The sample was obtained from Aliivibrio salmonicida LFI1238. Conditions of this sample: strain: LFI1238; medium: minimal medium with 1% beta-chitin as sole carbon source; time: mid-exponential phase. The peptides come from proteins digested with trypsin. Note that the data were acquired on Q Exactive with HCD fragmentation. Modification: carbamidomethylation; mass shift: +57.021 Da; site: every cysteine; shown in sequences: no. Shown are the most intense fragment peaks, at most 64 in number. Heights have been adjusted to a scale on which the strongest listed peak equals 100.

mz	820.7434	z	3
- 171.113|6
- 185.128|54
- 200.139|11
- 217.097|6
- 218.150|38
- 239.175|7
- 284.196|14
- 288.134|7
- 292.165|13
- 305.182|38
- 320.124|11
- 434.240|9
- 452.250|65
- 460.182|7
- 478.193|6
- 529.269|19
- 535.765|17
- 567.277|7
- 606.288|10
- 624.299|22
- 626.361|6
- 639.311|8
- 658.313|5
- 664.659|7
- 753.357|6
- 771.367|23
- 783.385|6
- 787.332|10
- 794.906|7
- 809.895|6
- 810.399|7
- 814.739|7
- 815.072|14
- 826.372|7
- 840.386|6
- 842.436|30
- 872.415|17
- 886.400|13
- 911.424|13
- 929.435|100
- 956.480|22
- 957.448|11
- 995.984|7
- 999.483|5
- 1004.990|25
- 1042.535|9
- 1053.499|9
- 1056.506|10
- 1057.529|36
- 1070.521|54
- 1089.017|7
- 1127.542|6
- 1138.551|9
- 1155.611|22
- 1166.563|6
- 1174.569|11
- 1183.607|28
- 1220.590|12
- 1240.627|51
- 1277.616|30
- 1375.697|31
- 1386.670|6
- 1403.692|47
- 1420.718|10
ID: IAVADRTDNNLGYKGTFGDFSAK - 0.99
Elemental formula: C108H166N30O36 | Calculated monoisotopic mass: 2459.2081 Da | Mass error: +0.1 ppm | Share of listed intensity explained: 86% | Bond coverage: 19 of 22 | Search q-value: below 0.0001 | Neutral mass: 2459.208 Da
Assignments: 171.113 -> internal AV, 185.128 -> b2, 200.139 -> y2-H2O, 218.150 -> y2, 284.196 -> b3, 292.165 -> internal YK, 305.182 -> y3, 320.124 -> internal FGD, 434.240 -> y4-H2O, 452.250 -> y4, 529.269 -> y10 2+, 535.765 -> b10 2+, 567.277 -> y5, 606.288 -> y6-H2O, 624.299 -> y6, 626.361 -> b6, 639.311 -> y12 2+, 753.357 -> y7-H2O, 771.367 -> y7, 794.906 -> b15 2+, 809.895 -> y15 2+, 810.399 -> y15 2+ 13C, 814.739 -> prec-H2O 3+, 815.072 -> prec-NH3 3+, 842.436 -> b8, 872.415 -> y8, 911.424 -> y9-H2O, 929.435 -> y9, 956.480 -> b9, 995.984 -> y18 2+, 1004.990 -> b19 2+, 1053.499 -> y19 2+, 1057.529 -> y10, 1070.521 -> b10, 1089.017 -> y20 2+, 1138.551 -> y21 2+, 1155.611 -> a11, 1183.607 -> b11, 1220.590 -> y11, 1240.627 -> b12, 1277.616 -> y12, 1375.697 -> a13, 1386.670 -> b13-NH3, 1403.692 -> b13